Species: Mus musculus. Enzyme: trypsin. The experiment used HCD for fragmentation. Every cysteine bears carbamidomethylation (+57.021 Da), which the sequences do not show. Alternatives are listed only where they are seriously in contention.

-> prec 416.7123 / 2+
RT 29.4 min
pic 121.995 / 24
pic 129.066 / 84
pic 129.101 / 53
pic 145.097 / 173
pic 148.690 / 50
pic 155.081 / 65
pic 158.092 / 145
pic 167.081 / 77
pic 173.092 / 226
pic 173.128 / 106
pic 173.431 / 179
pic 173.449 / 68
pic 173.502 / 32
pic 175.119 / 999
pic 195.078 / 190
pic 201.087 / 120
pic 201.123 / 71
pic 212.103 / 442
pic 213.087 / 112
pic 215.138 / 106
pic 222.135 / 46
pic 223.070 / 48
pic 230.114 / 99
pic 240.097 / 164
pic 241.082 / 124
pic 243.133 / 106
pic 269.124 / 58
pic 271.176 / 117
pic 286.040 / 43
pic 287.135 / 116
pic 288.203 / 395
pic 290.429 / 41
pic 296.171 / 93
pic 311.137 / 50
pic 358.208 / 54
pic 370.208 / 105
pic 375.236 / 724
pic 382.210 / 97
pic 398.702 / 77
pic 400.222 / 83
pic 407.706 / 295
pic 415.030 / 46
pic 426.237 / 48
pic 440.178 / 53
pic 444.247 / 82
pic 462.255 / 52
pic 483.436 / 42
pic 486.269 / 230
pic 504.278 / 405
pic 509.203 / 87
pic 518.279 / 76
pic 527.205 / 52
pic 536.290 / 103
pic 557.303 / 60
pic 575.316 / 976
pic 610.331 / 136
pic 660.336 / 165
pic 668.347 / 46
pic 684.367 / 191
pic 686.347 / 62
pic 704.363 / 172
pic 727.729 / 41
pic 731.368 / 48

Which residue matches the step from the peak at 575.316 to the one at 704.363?
The gap comes to 129.047. The residue that fits is glutamate (E), residue mass 129.043.

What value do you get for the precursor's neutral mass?
Neutral mass = 2 × (m/z − 1.00728) = 831.410 Da.

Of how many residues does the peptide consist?
7 residues in total.

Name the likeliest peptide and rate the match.
QEAESLR - near certain, 99%

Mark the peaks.
175.119,y_1
575.316,y_5
375.236,y_3
504.278,y_4
288.203,y_2
407.706,p-H2O^2
486.269,y_4-H2O
173.092,int. EA-CO
704.363,y_6
240.097,b_2-H2O
158.092,y_1-NH3
241.082,b_2-NH3
201.087,int. EA
271.176,y_2-NH3
173.128,int. SL-CO
230.114,a_2
201.123,int. SL
686.347,y_6-H2O
557.303,y_5-H2O
358.208,y_3-NH3
440.178,b_4-H2O
527.205,b_5-H2O
311.137,b_3-H2O

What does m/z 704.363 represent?
The ion at m/z 704.363 is y_6, corresponding to the last 6 residues (EAESLR), charge 1+.